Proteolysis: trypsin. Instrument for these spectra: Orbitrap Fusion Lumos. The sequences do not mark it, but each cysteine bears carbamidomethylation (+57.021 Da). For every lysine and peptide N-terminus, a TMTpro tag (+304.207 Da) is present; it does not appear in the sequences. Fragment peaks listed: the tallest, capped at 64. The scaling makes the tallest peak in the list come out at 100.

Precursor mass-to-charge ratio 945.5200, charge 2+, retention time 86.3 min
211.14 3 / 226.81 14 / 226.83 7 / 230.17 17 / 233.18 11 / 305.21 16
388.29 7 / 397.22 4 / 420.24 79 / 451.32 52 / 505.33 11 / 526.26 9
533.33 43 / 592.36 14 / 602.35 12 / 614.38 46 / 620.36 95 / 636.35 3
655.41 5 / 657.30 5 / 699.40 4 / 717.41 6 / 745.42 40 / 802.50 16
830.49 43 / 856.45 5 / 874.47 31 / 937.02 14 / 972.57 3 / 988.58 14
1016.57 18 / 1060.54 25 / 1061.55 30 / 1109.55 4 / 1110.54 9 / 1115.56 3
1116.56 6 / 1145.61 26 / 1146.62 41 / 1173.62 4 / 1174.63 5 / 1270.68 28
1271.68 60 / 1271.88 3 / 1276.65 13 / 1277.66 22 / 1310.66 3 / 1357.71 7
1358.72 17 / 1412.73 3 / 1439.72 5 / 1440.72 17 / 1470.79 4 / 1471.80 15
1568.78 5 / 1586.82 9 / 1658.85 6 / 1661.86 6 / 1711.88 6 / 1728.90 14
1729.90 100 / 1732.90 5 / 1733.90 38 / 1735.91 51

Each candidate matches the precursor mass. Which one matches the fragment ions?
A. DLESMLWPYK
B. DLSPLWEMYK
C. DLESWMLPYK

B
Tally of matched b and y ions: 8 for A, 18 for B and 8 for C.

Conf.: high
Fragment matches: 451.32 (y1), 614.38 (y2), 745.42 (y3), 874.47 (y4), 1060.54 (y5), 1173.62 (y6), 1270.68 (y7), 1357.71 (y8), 1470.79 (y9), 420.24 (b1), 533.33 (b2), 620.36 (b3), 717.41 (b4), 830.49 (b5), 1016.57 (b6), 1145.61 (b7), 1276.65 (b8), 1439.72 (b9), 856.45 (y4-H2O), 602.35 (b3-H2O), 699.40 (b4-H2O), 505.33 (a2), 592.36 (a3), 802.50 (a5), 988.58 (a6), 211.14 (PL internal), 397.22 (PLW internal), 526.26 (PLWE internal), 657.30 (PLWEM internal), 305.21 (cleaved tag), 1061.55 (y5 13C), 1174.63 (y6 13C)